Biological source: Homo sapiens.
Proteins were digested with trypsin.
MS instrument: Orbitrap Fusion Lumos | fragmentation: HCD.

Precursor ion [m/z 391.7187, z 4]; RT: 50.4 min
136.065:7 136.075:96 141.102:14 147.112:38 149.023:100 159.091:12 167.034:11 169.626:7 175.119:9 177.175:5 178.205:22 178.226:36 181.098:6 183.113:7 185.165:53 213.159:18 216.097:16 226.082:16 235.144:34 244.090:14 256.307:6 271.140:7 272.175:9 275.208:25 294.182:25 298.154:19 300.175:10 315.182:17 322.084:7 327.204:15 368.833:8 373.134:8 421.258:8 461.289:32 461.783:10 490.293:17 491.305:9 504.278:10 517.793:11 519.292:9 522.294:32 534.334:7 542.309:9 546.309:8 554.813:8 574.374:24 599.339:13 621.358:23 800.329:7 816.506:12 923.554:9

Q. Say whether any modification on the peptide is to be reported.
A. Yes. Modification entry: a diglycine remnant of ubiquitin on K7.

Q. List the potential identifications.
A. VINEEYK[GG]IWKK (confident)

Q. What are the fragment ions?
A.
Y immonium	136.075
y1	147.112
W immonium	159.091
a2	185.165
b2	213.159
y2	275.208
b3	327.204
NEE internal	373.134
y3	461.289
y6++	490.293
YK[GG]I internal	519.292
K[GG]IW internal	542.309
y7++	554.813
y4	574.374
y5	816.506

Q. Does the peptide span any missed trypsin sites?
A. 1 in total, after K10.

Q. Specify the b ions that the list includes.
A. b2 and b3.

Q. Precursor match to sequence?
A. The expected m/z is 391.7187, making the error 0.0 ppm.